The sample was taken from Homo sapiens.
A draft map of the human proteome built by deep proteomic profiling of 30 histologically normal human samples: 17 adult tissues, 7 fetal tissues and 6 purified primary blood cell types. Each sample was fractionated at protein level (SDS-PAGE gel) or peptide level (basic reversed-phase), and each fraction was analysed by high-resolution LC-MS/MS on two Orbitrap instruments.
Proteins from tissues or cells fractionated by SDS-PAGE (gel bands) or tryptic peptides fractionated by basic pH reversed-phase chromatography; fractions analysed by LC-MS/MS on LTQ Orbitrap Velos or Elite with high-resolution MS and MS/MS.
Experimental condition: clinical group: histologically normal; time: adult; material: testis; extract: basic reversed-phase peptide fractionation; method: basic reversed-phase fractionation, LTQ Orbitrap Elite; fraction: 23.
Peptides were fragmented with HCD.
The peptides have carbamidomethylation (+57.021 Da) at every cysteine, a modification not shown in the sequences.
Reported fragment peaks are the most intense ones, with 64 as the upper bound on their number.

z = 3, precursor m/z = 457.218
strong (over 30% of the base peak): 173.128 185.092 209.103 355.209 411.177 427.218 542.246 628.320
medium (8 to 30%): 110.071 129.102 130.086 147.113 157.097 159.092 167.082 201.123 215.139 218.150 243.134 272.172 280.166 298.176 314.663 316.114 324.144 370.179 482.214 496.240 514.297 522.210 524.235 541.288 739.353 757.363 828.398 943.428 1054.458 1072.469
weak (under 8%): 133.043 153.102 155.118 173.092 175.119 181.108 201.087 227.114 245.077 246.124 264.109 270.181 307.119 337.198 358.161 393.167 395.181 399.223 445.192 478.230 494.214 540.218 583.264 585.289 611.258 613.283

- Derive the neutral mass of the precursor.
  From (m/z − 1.00728) × 3 we get 1368.632 Da.

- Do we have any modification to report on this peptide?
  No.

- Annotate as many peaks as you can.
  110.07 (Imm-H); 129.10 (y1-H2O); 130.09 (y1-NH3); 147.11 (y1); 157.10 (a2); 159.09 (Imm-W); 167.08 (b2-H2O); 173.09 (int AE-CO); 181.11 (int HA-CO); 185.09 (b2); 201.09 (int AE); 201.12 (y2-NH3); 209.10 (int HA); 215.14 (int IE-CO); 218.15 (y2); 243.13 (int IE); 245.08 (int ED); 270.18 (a3); 280.17 (b3-H2O); 298.18 (b3); 314.66 (y5^2+); 316.11 (int EDA); 324.14 (int WH); 337.20 (y3-H2O); 355.21 (y3); 358.16 (y9^3+); 370.18 (y6-H2O^2+); 393.17 (int SWH-H2O); 395.18 (int WHA); 399.22 (a4); 411.18 (int SWH); 427.22 (b4); 445.19 (int SIED); 482.21 (int SWHA); 524.24 (b5-H2O); 540.22 (int ESWH); 541.29 (y4); 542.25 (b5); 585.29 (a6); 613.28 (b6); 628.32 (y5); 739.35 (y6-H2O); 757.36 (y6); 828.40 (y7); 943.43 (y8); 1054.46 (y9-H2O); 1072.47 (y9)

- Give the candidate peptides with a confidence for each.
  PSIEDAESWHAK
How sure: high, 99%